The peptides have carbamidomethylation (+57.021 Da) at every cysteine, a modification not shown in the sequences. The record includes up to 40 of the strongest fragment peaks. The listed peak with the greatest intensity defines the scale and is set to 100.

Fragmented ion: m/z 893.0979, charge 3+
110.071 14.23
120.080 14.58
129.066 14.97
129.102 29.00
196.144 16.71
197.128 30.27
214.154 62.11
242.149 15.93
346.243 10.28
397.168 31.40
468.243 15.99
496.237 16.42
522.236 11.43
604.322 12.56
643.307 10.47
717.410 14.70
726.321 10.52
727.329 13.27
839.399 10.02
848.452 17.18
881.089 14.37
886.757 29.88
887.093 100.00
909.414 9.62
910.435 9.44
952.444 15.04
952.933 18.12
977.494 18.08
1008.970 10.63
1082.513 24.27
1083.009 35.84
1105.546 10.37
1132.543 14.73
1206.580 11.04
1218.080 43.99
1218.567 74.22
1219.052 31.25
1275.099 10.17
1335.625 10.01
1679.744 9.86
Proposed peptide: QIGDVFISHSQ(+0.98)EETQEMLEEAKK
Reliability: 0.60
Competing matches: QIGDVFISHSQEETQEMLEEAKK at M+1, probability 0.35
Either deamidation, or the instrument picked a heavier isotope.
Organism: Homo sapiens
Peak assignments for the leading candidate: precursor-H2O+++ = 887.093; y21++ = 1218.567; a2 = 214.154; y18++ = 1083.009; b4-NH3 = 397.168; y1-H2O = 129.102; y16++ = 952.933; y8 = 977.494; y7 = 848.452; b5-NH3 = 496.237; b2 = 242.149; y19++ = 1132.543; y6 = 717.410; immonium F = 120.080; immonium H = 110.071; b13-H2O++ = 727.329; y5 = 604.322; y10 = 1206.580; b6-NH3 = 643.307; y9 = 1105.546; y3 = 346.243; y22++ = 1275.099; y11 = 1335.625; y15++ = 909.414

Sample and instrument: The sample was obtained from Homo sapiens. Experimental condition: fraction: 02. Fragmentation was carried out by HCD.